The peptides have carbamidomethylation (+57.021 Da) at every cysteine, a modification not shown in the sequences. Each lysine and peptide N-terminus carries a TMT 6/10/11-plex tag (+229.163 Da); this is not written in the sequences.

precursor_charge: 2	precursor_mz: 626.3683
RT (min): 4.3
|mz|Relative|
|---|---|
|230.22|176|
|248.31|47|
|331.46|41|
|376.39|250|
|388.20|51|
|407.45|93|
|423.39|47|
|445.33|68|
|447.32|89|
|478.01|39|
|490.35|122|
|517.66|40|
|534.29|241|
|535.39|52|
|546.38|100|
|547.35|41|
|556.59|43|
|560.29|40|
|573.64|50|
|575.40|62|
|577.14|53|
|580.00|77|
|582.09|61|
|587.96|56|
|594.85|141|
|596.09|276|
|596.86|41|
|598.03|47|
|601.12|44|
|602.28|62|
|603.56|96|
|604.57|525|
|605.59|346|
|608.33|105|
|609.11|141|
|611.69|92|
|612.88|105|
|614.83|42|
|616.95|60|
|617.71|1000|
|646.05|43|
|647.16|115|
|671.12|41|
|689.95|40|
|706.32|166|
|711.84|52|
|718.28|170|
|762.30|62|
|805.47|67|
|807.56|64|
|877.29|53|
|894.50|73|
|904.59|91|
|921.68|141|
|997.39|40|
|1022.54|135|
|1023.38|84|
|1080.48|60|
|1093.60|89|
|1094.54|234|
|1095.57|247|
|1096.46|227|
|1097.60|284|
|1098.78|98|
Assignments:
y1: 376.39
y2: 447.32
y3: 534.29
y5: 706.32
y6: 807.56
y7: 921.68
b2: 445.33
b3: 546.38
b4: 647.16
b5: 718.28
b6: 805.47
y7-NH3: 904.59
precursor-H2O²⁺: 617.71
y3 isotope: 535.39
b3 isotope: 547.35
Likeliest peptide: TNTTASAK (99%)
Mods: only the fixed ones | Monoisotopic mass: 1250.7236 Da | Precursor mass error: -1.2 ppm | Intensity explained: 34% | Protein: Treacle protein (TCOF1, Q13428) | Protein positions: 648-655 | Protein's organism: Homo sapiens | Observed mass: 1250.722 Da | Stretches of unproven order: none

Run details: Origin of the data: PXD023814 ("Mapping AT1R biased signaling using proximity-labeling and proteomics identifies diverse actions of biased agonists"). The sample was obtained from Homo sapiens. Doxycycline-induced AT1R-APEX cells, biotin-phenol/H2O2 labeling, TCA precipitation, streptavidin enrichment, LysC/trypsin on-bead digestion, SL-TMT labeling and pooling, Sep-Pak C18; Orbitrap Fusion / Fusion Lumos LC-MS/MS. Proteins were digested with trypsin. Which fragmentation method? CID. The fragment scans are low resolution (about ±0.5 m/z).